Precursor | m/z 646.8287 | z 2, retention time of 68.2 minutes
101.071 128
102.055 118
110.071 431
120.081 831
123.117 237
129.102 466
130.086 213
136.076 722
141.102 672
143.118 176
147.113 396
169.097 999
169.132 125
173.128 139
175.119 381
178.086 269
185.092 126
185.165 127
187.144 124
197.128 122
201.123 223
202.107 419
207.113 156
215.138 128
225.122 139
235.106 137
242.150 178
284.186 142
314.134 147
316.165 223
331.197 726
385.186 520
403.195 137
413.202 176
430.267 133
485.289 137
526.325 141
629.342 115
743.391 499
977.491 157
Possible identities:
1. [Delta:H(2)C(2)]-AAFSFPSEVPSK (high, 90%)
Mass error: -1.6 ppm
Backbone bonds with an ion: 7 of 11
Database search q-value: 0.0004
Protein: Lactase/phlorizin hydrolase (Lct, F8VPT3)
Position in protein: 871-882
Species: Mus musculus
Neutral mass: 1291.643 Da
Order not shown by the fragments: A1-A2, P6-E8, P10-S11
Interpreted peaks: 102.055: imm E | 120.081: imm F | 129.102: y1-H2O | 130.086: y1-NH3 | 141.102: a2 | 147.113: y1 | 169.097: b2 | 169.132: internal-VP-CO | 185.092: internal-PS | 197.128: internal-VP | 207.113: internal-FS-CO | 235.106: internal-FS | 314.134: internal-PSE | 316.165: b3 | 331.197: y3 | 385.186: b4-H2O | 403.195: b4 | 413.202: internal-PSEV | 430.267: y4 | 743.391: y7 | 977.491: y9

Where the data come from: Derived from Mus musculus. Proteolysis: trypsin. Acquired with HCD fragmentation.